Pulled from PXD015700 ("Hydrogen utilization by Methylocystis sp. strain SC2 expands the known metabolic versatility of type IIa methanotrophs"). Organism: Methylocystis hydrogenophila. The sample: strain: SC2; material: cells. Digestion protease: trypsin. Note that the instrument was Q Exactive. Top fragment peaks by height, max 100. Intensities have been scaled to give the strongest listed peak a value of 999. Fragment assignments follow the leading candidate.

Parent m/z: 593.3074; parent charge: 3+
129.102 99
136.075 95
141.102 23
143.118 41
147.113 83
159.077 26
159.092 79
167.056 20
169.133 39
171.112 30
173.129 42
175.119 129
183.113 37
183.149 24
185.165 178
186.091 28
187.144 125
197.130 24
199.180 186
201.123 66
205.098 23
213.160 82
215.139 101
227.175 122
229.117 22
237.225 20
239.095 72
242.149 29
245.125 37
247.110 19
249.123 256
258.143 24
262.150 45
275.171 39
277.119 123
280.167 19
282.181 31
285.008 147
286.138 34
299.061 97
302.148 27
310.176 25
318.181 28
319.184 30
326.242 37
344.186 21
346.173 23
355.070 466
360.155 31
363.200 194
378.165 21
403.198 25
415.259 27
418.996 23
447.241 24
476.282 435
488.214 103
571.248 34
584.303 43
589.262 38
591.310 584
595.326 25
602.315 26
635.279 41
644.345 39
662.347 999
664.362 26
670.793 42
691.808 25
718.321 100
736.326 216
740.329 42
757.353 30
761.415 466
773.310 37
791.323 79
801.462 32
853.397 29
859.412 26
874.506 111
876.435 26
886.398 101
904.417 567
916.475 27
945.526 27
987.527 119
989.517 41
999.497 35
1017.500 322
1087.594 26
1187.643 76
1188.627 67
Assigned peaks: y1 175.12 | y2 262.15 | y3 363.20 | y4 476.28 | y5 591.31 | y6 662.35 | y7 761.42 | y8 874.51 | y9 945.53 | b2 245.13 | b3 302.15 | b6 635.28 | b7 736.33 | b9 904.42 | b10 1017.50 | y3-NH3 346.17 | y6-H2O 644.35 | b7-H2O 718.32 | b9-H2O 886.40 | b10-H2O 999.50 | int. VA-CO 143.12 | int. VA 171.11 | int. LV-CO 185.17 | int. LT-CO 187.14 | int. LT-H2O 197.13 | int. DL-CO 201.12 | int. GF 205.10 | int. LV 213.16 | int. LT 215.14 | int. DL 229.12 | int. PAL 282.18 | int. VAD 286.14 | int. PGFAD 488.21 | int. PGFADT 589.26
Peptide: FPGFADTPALVADLTSR
How sure: 99%
Alternatives: -
Modified residues: none | Elemental formula: C81H124N20O25 | Monoisotopic mass: 1776.9046 Da | Intensity explained: 61% | Protein: Chitooligosaccharide deacetylase (F7D13_06580, A0ABX6EGB6) | Residues: 200-216 | Order not shown by the fragments: F1-P2, F4-D6